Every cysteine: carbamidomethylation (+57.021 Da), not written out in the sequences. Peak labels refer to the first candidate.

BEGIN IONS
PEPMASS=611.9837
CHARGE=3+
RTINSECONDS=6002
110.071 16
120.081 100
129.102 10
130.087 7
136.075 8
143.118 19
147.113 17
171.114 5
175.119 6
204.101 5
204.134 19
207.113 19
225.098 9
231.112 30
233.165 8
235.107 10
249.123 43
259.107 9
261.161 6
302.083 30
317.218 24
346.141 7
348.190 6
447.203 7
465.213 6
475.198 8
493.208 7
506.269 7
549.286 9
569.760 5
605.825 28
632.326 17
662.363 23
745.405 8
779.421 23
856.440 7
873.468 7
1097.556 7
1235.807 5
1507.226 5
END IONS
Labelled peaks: 147.113 -> y1; 204.134 -> y2; 317.218 -> y3; 632.326 -> y6; 745.405 -> y7; 873.468 -> y8; 1097.556 -> y10; 549.286 -> y10²⁺; 605.825 -> y11²⁺; 662.363 -> y12²⁺; 779.421 -> y14²⁺; 129.102 -> y1-H2O; 130.087 -> y1-NH3; 856.440 -> y8-NH3; 259.107 -> b2-H2O; 346.141 -> b3-H2O; 493.208 -> b4-H2O; 249.123 -> a2; 143.118 -> LG-CO internal; 171.114 -> LG internal; 207.113 -> FS-CO internal; 225.098 -> SH internal; 233.165 -> FL-CO internal; 235.107 -> FS internal; 261.161 -> FL internal; 348.190 -> SFL internal; 110.071 -> imm(H); 120.081 -> imm(F)
Rank 1: EFSFLLSHQLAEDLGK, 99%
Molecular formula: C84H128N20O26
Calculated mass: 1832.9309 Da
Share of listed intensity explained: 79%
Cleavages seen: 10 of 15
Precursor neutral mass: 1832.929 Da
Order not fixed by the main ion series: E1-F2, S3-F4, S7-H8, A11-D13

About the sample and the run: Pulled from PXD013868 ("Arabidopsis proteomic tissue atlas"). Sampled organism(s): Arabidopsis thaliana. Sample conditions: strain: Columbia-0; genotype: wild type. Cleaved with trypsin. These are HCD spectra acquired on Q Exactive HF.